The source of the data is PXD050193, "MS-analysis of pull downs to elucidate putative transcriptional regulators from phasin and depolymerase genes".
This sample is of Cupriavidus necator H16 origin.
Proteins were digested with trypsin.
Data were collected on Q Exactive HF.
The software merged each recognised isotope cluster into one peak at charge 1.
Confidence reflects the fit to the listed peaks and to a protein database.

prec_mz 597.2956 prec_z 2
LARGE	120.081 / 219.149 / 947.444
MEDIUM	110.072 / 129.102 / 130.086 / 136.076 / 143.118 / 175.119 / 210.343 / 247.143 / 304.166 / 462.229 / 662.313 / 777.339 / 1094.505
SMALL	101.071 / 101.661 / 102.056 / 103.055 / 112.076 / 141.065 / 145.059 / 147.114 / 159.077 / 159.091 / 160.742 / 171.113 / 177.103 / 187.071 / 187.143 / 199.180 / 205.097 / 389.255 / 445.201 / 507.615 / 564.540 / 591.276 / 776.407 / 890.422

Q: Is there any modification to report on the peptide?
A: No.

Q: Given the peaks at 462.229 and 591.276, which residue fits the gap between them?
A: Gap: 129.047 | Match: glutamate (E) | Residue mass: 129.043

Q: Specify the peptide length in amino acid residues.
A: Number of residues: 11.

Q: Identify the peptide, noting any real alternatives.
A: {"VFGLDAETGER": 0.99}

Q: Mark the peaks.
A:
175.119 → y1+ +R
462.229 → y4+ +TGE
591.276 → y5+ +E
662.313 → y6+ +A
777.339 → y7+ +D
947.444 → y9+ +GL
1094.505 → y10+ +F
247.143 → b2+ +VF
304.166 → b3+ +G
890.422 → b9+
445.201 → y4-NH3+
219.149 → a2+
141.065 → int(TG-H2O)
143.118 → int(GL-CO)
159.077 → int(TG)
171.113 → int(GL)
177.103 → int(FG-CO)
187.071 → int(DA)
205.097 → int(FG)
102.056 → imm E
120.081 → imm F

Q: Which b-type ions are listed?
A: b2, b3 and b9.

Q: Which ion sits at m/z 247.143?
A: The m/z 247.143 peak is b2+, meaning the first 2 residues (VF), charge 1+.